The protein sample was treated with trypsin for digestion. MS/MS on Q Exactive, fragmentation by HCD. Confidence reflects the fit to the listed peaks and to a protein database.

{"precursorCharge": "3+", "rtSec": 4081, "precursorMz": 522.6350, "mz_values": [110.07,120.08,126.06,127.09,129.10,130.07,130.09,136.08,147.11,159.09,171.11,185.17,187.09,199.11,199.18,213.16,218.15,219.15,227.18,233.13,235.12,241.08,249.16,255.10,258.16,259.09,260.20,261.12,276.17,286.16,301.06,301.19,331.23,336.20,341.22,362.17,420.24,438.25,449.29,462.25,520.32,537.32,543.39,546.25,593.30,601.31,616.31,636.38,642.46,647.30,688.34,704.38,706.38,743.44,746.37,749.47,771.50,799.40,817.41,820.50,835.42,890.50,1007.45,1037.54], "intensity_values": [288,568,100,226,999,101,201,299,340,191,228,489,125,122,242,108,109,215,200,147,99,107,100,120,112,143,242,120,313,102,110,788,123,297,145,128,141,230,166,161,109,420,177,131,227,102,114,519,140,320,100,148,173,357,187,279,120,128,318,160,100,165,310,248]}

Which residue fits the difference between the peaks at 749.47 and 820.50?
The residue mass of alanine (A) is 71.04, which matches the gap of 71.03.

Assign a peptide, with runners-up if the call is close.
TPYLGDVAIVVHPGK 0.99

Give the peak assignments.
{"129.10": "y1-H2O", "301.19": "y3", "636.38": "y6", "537.32": "y5", "147.11": "y1", "647.30": "b6", "817.41": "b8", "136.08": "Imm-Y", "336.20": "VVH internal", "110.07": "Imm-H", "749.47": "y7", "438.25": "y4", "171.11": "a2", "130.09": "y1-NH3", "746.37": "b7", "449.29": "IVVH internal", "820.50": "y8", "420.24": "y4-H2O", "362.17": "b3", "799.40": "b8-H2O", "199.11": "b2"}

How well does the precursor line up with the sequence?
Error in ppm: +13.9 (calculated m/z 522.6277).